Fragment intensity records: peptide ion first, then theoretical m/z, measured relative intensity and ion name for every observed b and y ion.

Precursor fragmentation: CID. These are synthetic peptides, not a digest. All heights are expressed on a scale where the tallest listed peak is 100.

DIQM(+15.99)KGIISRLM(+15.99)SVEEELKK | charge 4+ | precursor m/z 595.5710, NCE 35
173.116 1 y4+++
216.131 1 y5+++
229.118 10 b2
259.145 2 y6+++
259.171 2 y4++
275.208 2 y2
292.168 1 y7+++
321.178 2 y8+++
323.692 2 y5++
345.168 3 b6++
357.177 4 b3
370.190 3 y9+++
388.213 12 y6++
388.292 12 y3
401.710 5 b7++
407.885 2 y10+++
424.576 2 b11+++
458.252 5 b8++
473.588 3 b12+++
481.264 7 y8++
502.599 7 b13+++
504.212 5 b4
517.334 7 y4
526.624 16 y13+++
535.621 5 b14+++
554.781 6 y9++
564.318 17 y14+++
578.636 5 b15+++
579.819 100 b10++
583.326 36 y15+++
611.323 5 y10++
621.650 5 b16+++
626.024 9 y16+++
632.307 9 b5
636.361 14 b11++
646.377 12 y5
664.664 5 b17+++
675.036 34 y17+++
689.329 29 b6
689.374 29 y11++
702.359 5 b18+++
709.878 9 b12++
717.722 40 y18+++
732.890 41 y12++
753.394 13 b13++
755.417 11 y19+++
775.420 25 y6
789.432 67 y13++
802.413 18 b7
867.450 7 b15++
874.485 8 y15++
874.488 8 y7
915.497 2 b8
938.532 3 y16++
961.520 2 y8
996.492 3 b17++
1002.529 1 b9
1053.035 4 b18++
1108.555 1 y9
1158.630 1 b10
1221.640 1 y10
1377.741 1 y11

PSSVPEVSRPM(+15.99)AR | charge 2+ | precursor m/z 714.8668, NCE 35
246.156 3 y2
272.124 10 b3
367.192 17 y6++
371.193 15 b4
393.191 1 y3
416.727 8 y7++
468.245 6 b5
470.248 8 b9++
481.248 1 y8++
490.244 19 y4
529.774 29 y9++
579.308 12 y10++
592.292 6 b11++
597.288 13 b6
622.824 10 y11++
627.811 7 b12++
646.345 4 y5
666.340 14 y12++
696.356 100 b7
733.377 4 y6
783.388 2 b8
832.446 15 y7
939.489 30 b9
961.488 3 y8
1036.542 1 b10
1058.541 21 y9
1157.609 19 y10
1183.578 1 b11
1244.642 1 y11
1254.615 12 b12

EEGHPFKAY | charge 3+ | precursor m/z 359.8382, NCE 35
182.081 1 y1
227.090 1 b4++
253.118 1 y2
259.092 1 b2
313.171 14 y5++
316.114 1 b3
349.151 1 b6++
381.700 3 y6++
410.211 100 y7++
448.717 1 b8++
453.173 1 b4
474.732 2 y8++
528.282 1 y4
550.226 1 b5
625.334 1 y5

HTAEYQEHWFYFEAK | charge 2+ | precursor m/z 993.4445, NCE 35
310.151 1 b3
347.193 5 y3
430.183 1 b7++
439.194 9 b4
494.261 24 y4
495.740 1 y7++
498.712 3 b8++
564.269 1 y8++
591.752 6 b9++
602.257 10 b5
628.790 1 y9++
657.324 41 y5
665.286 14 b10++
692.820 1 y10++
730.315 15 b6
746.818 31 b11++
774.351 7 y11++
804.393 54 y6
820.352 29 b12++
838.873 6 y12++
859.358 39 b7
874.391 54 y13++
884.873 97 b13++
920.392 100 b14++
924.915 79 y14++
990.472 1 y7
996.417 14 b8
1127.531 73 y8
1182.496 50 b9
1256.573 43 y9
1329.565 62 b10
1384.632 33 y10
1492.628 50 b11
1547.695 53 y11
1639.696 33 b12
1676.738 30 y12
1747.775 69 y13
1768.739 32 b13
1839.776 5 b14
1848.823 9 y14